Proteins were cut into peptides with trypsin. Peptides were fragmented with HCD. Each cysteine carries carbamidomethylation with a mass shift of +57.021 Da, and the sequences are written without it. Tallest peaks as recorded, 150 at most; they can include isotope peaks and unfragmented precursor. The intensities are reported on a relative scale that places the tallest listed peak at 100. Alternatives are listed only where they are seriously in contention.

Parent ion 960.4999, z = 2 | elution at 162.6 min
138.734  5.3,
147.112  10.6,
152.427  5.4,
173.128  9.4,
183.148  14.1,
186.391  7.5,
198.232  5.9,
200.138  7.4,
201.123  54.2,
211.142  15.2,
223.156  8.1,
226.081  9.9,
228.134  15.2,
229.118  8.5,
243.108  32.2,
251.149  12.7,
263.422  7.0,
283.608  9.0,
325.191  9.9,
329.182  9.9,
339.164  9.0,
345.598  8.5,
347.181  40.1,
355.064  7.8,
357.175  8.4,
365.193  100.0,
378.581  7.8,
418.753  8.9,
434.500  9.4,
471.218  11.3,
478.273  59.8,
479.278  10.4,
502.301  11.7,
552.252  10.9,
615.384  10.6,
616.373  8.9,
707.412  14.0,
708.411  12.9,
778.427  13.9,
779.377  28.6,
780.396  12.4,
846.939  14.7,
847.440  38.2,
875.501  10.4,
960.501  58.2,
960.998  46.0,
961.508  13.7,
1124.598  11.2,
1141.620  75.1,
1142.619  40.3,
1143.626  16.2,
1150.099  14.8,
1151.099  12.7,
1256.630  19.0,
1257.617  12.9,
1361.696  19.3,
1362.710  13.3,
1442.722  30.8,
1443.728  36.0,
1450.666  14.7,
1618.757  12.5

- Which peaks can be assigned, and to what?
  {"147.112": "y1 +K", "502.301": "y4 +QNL", "615.384": "y5 +L", "1141.620": "y10", "1256.630": "y11 +D", "1442.722": "y12 +W", "846.939": "y14^2 +HL", "228.134": "b2 +NI", "365.193": "b3 +H", "478.273": "b4 +L", "779.377": "b6 +WD", "1124.598": "y10-17", "347.181": "b3-18", "200.138": "a2", "960.501": "p^2", "223.156": "int(IH-28)", "243.108": "int(QN)", "251.149": "int(IH)", "552.252": "int(HLWD)", "479.278": "b4 isotope", "960.998": "p^2 isotope", "961.508": "p^2 2nd isotope", "1142.619": "y10 isotope", "1143.626": "y10 2nd isotope", "1443.728": "y12 isotope"}

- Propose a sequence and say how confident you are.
  NIHLWDPENSVLQNLK (99%)

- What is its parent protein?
  E3 ubiquitin-protein ligase FANCL (FANCL, Q9NW38), residues 270 to 285.

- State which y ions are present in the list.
  y1, y4, y5, y10, y11, y12 and y14.

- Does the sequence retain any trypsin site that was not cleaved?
  No site was missed.

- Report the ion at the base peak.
  m/z 365.193, ion b3, the first 3 residues (NIH), charge 1+.